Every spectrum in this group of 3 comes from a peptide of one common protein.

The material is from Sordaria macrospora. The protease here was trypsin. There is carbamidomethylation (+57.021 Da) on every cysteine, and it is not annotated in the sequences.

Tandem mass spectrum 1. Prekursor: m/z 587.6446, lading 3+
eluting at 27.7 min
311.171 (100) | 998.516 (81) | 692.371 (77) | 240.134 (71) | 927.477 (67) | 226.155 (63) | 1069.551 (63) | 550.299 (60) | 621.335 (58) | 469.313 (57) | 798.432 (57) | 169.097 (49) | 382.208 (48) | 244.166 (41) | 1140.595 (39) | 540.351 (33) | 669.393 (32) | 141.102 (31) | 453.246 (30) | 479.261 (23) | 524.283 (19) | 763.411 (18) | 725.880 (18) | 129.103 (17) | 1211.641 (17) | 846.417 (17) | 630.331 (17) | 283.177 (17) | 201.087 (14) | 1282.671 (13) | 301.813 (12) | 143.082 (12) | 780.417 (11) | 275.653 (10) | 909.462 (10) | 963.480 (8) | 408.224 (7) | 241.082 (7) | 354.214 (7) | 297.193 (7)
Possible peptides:
  PAAAPAAAAAAEEEAPKPK | confident
Matched peaks: 129.103 -> y(1)-H2O, 141.102 -> a(2), 143.082 -> internal-AA, 169.097 -> b(2), 201.087 -> internal-AE, 226.155 -> y(2)-H2O, 240.134 -> b(3), 244.166 -> y(2), 283.177 -> a(4), 297.193 -> internal-APK, 311.171 -> b(4), 382.208 -> internal-PAAAA, 408.224 -> b(5), 453.246 -> internal-PAAAAA, 469.313 -> y(4), 479.261 -> b(6), 540.351 -> y(5), 550.299 -> b(7), 621.335 -> b(8), 669.393 -> y(6), 692.371 -> b(9), 725.880 -> y(15)++, 763.411 -> b(10), 798.432 -> y(7), 909.462 -> y(8)-H2O, 927.477 -> y(8), 998.516 -> y(9), 1069.551 -> y(10), 1140.595 -> y(11), 1282.671 -> y(13)

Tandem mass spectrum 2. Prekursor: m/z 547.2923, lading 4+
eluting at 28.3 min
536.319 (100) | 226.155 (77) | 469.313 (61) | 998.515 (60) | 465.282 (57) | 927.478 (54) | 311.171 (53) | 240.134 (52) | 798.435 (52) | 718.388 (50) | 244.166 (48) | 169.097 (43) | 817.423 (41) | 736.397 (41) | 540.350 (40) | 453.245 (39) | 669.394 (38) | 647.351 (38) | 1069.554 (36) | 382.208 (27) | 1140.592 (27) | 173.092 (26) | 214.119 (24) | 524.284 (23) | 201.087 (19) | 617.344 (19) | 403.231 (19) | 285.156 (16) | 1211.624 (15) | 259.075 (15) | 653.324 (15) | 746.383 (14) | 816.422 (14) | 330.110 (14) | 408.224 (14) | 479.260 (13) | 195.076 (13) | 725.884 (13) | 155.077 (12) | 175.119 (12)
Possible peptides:
  EAPKPAAAPAAAAAAEEEAPKPK | confident
Matched peaks: 169.097 -> internal-AP, 173.092 -> a(2), 201.087 -> b(2), 214.119 -> internal-AAA, 226.155 -> y(2)-H2O, 240.134 -> internal-PAA, 244.166 -> y(2), 285.156 -> internal-AAAA, 311.171 -> internal-PAAA, 382.208 -> internal-PAAAA, 408.224 -> b(4)-H2O, 453.245 -> internal-PAAAAA, 465.282 -> internal-PKPAA, 469.313 -> y(4), 479.260 -> b(11)-H2O++, 536.319 -> internal-PKPAAA, 540.350 -> y(5), 647.351 -> b(7)-H2O, 669.394 -> y(6), 718.388 -> b(8)-H2O, 725.884 -> y(15)++, 736.397 -> b(8), 798.435 -> y(7), 816.422 -> b(9)-NH3, 927.478 -> y(8), 998.515 -> y(9), 1069.554 -> y(10), 1140.592 -> y(11), 1211.624 -> y(12)

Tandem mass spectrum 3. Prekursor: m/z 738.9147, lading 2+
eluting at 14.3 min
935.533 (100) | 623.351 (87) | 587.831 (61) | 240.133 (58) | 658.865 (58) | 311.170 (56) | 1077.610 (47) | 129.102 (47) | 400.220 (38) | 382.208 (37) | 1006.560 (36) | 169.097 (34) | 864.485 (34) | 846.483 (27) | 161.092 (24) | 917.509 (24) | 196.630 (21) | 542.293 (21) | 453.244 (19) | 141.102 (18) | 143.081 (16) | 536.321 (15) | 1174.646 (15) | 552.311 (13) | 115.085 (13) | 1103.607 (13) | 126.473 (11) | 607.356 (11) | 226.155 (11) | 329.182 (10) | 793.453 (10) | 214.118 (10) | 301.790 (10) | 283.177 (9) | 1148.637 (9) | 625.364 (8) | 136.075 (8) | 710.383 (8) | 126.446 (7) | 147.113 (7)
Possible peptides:
  KAEAPKPAAAPAAAAAA | confident
Matched peaks: 141.102 -> internal-AP-CO, 143.081 -> y(2)-H2O, 161.092 -> y(2), 169.097 -> internal-AP, 214.118 -> y(3)-H2O, 226.155 -> internal-PK, 240.133 -> internal-PAA, 311.170 -> b(3)-H2O, 329.182 -> b(3), 382.208 -> b(4)-H2O, 400.220 -> b(4), 453.244 -> internal-PAAAAA, 536.321 -> internal-PKPAAA, 542.293 -> y(7), 552.311 -> b(12)++, 587.831 -> b(13)++, 607.356 -> b(6)-H2O, 623.351 -> b(14)++, 625.364 -> b(6), 658.865 -> b(15)++, 793.453 -> b(8), 846.483 -> b(9)-H2O, 864.485 -> b(9), 917.509 -> b(10)-H2O, 935.533 -> b(10), 1077.610 -> y(13), 1103.607 -> b(12), 1148.637 -> y(14), 1174.646 -> b(13)

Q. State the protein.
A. Uncharacterized protein (SMACR_02671, A0A8S9A356).

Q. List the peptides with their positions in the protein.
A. KAEAPKPAAAPAAAAAA (220-236), EAPKPAAAPAAAAAAEEEAPKPK (222-244), PAAAPAAAAAAEEEAPKPK (226-244).

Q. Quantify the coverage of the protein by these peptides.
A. Sequence coverage is 6% (25 of 403 residues).